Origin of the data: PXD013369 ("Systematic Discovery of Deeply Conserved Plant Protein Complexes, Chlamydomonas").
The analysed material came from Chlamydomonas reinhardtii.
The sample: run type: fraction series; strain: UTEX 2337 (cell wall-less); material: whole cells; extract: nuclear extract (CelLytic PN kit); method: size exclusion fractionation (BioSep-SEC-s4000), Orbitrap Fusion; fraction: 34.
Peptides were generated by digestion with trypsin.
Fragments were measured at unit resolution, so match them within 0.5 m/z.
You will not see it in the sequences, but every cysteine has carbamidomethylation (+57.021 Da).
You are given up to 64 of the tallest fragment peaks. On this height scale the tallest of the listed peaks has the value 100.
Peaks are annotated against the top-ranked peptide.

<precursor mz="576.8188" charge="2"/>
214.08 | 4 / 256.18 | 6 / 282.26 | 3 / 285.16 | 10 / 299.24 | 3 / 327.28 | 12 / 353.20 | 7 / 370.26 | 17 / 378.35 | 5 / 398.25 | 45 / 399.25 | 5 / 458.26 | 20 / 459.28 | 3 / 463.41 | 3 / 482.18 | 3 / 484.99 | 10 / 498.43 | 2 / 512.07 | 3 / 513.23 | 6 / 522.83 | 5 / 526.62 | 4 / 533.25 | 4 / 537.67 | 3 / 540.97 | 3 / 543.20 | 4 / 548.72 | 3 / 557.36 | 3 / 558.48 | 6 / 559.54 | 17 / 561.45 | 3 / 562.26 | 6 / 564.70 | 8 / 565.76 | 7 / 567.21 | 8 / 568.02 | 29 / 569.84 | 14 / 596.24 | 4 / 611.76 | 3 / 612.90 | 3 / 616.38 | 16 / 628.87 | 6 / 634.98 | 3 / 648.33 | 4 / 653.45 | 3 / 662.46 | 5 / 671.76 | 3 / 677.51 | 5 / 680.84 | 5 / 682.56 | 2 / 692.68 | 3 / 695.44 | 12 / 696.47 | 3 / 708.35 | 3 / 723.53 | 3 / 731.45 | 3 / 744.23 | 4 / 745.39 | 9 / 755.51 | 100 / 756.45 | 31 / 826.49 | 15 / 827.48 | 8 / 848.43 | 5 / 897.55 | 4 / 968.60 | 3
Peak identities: 256.18 is b3; 299.24 is a4; 327.28 is b4; 370.26 is a5; 398.25 is b5; 399.25 is b5 13C; 458.26 is y4; 459.28 is y4 13C; 484.99 is y10++; 557.36 is y5; 568.02 is precursor-H2O++; 677.51 is b8-H2O; 695.44 is b8; 696.47 is b8 13C; 755.51 is y7; 756.45 is y7 13C; 826.49 is y8; 827.48 is y8 13C; 897.55 is y9; 968.60 is y10
Peptide: LAAAAPTVPEGR
How sure: 0.99
Mods: none | Elemental formula: C50H85N15O16 | Theoretical neutral mass: 1151.6299 Da | Mass error: -5.9 ppm | Taxon: Chlamydomonas reinhardtii | Measured neutral mass: 1151.623 Da | Residues whose order the peaks leave open: L1-A2, P6-T7, P9-R12